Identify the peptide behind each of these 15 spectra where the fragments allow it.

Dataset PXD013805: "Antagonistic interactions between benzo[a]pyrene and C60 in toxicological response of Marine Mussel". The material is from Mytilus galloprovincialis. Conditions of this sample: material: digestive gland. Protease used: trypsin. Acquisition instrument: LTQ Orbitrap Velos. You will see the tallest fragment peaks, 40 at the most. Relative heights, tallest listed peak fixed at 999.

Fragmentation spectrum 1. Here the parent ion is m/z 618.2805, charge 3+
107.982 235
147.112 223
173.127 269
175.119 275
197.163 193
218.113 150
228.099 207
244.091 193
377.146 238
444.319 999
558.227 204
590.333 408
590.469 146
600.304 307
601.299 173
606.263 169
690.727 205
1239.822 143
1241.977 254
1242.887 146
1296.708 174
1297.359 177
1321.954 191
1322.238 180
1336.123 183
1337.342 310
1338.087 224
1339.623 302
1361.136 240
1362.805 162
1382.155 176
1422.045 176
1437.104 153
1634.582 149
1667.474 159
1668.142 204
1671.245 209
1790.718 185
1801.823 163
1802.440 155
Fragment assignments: -
Ranking: unassigned

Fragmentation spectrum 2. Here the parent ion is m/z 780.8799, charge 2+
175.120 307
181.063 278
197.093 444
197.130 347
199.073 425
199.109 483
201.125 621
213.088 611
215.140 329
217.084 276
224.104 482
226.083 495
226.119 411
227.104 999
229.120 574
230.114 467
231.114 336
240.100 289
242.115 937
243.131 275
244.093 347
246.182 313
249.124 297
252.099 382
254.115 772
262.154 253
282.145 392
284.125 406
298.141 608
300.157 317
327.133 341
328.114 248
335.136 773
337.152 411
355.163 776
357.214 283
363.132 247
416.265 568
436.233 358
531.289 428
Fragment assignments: -
Ranking: no peptide assigned

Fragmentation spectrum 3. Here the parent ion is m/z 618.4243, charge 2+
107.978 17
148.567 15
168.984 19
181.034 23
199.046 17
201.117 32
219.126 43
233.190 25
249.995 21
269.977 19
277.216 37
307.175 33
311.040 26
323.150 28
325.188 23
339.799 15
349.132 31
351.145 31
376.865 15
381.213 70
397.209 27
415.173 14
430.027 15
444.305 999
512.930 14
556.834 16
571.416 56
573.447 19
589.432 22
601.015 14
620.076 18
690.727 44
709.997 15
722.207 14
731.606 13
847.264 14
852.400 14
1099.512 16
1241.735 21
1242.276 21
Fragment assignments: -
Ranking: no reliable match

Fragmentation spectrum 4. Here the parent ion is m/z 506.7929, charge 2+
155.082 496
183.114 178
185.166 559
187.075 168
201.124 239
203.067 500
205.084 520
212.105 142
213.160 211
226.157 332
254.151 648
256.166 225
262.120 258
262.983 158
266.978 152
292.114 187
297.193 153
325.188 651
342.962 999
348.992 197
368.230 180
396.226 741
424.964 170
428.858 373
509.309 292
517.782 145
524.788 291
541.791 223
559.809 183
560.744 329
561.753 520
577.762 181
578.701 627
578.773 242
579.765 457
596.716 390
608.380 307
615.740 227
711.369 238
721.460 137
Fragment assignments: {"185.166": "a2", "187.075": "y2-H2O", "205.084": "y2", "213.160": "b2", "292.114": "y3", "608.380": "b7", "721.460": "b8"}
Ranking:
1. VLPGVAALSDA, probability 65%

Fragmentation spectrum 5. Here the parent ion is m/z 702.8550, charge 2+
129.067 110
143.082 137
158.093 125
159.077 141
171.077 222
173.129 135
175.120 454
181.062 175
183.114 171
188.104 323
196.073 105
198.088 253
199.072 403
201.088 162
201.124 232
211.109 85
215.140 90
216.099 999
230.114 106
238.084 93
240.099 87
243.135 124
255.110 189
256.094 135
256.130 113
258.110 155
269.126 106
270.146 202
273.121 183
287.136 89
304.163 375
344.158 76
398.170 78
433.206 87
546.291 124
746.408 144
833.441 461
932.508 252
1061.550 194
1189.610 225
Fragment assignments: -
Ranking: unassigned

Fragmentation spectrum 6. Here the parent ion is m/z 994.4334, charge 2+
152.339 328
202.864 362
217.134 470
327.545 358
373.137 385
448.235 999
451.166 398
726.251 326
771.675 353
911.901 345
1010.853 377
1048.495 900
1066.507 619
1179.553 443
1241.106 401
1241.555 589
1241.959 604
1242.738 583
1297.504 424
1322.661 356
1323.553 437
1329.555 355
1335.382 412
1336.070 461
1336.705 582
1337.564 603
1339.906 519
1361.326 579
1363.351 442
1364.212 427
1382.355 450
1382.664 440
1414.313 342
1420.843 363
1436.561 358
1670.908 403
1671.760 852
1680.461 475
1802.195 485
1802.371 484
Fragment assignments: -
Ranking: not identified

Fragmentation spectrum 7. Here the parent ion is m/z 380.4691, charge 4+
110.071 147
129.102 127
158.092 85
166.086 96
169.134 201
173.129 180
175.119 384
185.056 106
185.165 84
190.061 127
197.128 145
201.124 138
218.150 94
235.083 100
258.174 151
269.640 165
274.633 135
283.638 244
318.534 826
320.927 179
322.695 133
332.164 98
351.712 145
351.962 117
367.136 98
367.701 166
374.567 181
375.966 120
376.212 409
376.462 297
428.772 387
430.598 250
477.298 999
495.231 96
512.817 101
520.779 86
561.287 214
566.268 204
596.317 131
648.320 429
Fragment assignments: -
Ranking: unidentified

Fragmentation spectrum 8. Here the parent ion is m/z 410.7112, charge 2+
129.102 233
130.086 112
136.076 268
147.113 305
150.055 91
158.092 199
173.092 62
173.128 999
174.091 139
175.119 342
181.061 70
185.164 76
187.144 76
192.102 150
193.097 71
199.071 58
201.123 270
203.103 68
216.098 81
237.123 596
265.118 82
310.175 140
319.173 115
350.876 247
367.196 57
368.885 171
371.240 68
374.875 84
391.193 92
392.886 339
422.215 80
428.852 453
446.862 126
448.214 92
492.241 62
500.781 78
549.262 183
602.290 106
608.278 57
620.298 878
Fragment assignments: {"158.092": "y1-NH3", "173.092": "internal-AT", "173.128": "a2", "175.119": "y1", "201.123": "b2", "216.098": "y4-NH3^2", "319.173": "y3", "367.196": "y7^2", "448.214": "y4", "549.262": "y5", "602.290": "y6-H2O", "620.298": "y6"}
Ranking:
1. SIATESGR, probability 95%

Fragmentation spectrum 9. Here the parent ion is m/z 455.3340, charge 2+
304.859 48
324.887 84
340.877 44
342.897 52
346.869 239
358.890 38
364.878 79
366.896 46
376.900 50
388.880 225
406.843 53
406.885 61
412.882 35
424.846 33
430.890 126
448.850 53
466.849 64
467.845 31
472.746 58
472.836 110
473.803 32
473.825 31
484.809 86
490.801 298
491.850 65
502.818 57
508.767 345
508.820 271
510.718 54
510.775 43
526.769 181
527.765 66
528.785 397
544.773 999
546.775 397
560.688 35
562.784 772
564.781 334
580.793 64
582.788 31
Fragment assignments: -
Ranking: unknown

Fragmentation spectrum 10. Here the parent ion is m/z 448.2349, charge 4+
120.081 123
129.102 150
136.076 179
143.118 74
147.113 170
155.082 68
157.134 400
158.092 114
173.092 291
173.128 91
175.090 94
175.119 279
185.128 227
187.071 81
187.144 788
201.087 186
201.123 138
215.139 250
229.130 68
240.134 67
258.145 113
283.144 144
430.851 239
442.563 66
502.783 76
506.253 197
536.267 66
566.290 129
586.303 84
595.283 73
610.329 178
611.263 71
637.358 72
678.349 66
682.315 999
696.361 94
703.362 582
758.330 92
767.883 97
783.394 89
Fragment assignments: {"129.102": "y1-H2O", "147.113": "y1", "157.134": "a2", "185.128": "b2", "258.145": "y2-H2O", "536.267": "b11^2", "610.329": "y11^2", "703.362": "y13^2", "767.883": "y14^2"}
Ranking:
1. ALAEGEGDLSKDKVTEK, probability 90%

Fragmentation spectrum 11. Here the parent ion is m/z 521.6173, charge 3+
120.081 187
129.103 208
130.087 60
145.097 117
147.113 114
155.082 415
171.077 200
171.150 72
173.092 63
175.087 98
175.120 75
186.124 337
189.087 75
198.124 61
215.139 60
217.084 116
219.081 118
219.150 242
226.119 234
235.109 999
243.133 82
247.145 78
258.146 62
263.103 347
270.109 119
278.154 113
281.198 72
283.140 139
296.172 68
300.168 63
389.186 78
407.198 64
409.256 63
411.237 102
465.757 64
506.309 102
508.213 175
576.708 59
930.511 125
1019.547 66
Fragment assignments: {"120.081": "imm F", "129.103": "y1-H2O", "130.087": "y1-NH3", "145.097": "a2", "147.113": "y1", "155.082": "b2-H2O", "173.092": "b2", "226.119": "internal-PGA", "270.109": "b3-H2O", "278.154": "y2", "283.140": "internal-PGAG", "389.186": "y3-H2O", "407.198": "y3", "411.237": "internal-PGAGK", "465.757": "y9^2", "930.511": "y9"}
Ranking:
1. ATDFVVPGAGKLEMK, probability 90%

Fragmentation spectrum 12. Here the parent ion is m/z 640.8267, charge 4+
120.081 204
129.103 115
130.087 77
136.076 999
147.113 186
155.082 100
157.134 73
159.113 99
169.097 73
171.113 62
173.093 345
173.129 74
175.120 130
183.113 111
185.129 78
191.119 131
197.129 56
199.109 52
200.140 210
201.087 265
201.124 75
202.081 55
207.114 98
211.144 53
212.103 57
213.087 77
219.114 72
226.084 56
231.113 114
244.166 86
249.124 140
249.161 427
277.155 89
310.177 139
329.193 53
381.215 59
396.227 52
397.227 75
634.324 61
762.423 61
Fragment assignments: -
Ranking: unknown

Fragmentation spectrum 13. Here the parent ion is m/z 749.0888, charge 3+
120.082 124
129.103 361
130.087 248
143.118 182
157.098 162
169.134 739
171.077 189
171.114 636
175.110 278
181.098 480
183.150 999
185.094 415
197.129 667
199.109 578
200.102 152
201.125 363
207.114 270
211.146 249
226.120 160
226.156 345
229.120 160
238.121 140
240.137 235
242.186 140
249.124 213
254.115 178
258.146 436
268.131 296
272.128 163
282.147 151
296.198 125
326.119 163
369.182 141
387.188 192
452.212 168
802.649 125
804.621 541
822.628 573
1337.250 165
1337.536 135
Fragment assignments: -
Ranking: unknown

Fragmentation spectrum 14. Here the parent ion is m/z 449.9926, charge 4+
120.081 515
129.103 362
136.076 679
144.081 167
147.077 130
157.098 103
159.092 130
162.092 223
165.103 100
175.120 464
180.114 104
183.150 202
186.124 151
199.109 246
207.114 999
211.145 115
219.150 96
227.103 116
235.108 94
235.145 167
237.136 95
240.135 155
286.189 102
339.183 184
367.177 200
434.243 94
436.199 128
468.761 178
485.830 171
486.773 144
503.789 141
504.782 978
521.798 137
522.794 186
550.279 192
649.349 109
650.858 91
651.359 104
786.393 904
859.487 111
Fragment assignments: {"120.081": "imm F", "136.076": "imm Y", "175.120": "y1", "207.114": "a2", "235.108": "b2", "286.189": "y2-NH3", "434.243": "y11^3", "550.279": "y4", "649.349": "y5", "650.858": "y11^2", "651.359": "y11^2 iso1", "859.487": "y7"}
Ranking:
1. SFVYPEKSPLVSC[+57.0215]KR, probability 90%

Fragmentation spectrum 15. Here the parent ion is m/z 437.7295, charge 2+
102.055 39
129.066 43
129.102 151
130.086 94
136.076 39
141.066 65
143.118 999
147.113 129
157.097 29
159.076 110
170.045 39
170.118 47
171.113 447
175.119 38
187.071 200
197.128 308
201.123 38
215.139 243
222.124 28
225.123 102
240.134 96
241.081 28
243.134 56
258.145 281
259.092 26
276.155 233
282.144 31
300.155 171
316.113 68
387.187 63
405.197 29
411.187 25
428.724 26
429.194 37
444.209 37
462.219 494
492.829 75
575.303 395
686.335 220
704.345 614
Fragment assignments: {"102.055": "imm E", "129.102": "y1-H2O", "130.086": "y1-NH3", "143.118": "a2", "147.113": "y1", "159.076": "internal-GE-CO", "171.113": "b2", "187.071": "internal-GE", "215.139": "internal-LE-CO", "225.123": "internal-LE-H2O", "241.081": "internal-EE-H2O", "243.134": "internal-LE", "258.145": "y2-H2O", "259.092": "internal-EE", "276.155": "y2", "282.144": "b3-H2O", "300.155": "b3", "316.113": "internal-GEE", "387.187": "y3-H2O", "405.197": "y3", "428.724": "precursor-H2O^2", "429.194": "internal-EIGE", "444.209": "y4-H2O", "462.219": "y4", "575.303": "y5", "686.335": "y6-H2O", "704.345": "y6"}
Ranking:
1. GLEIGEEK, probability 95%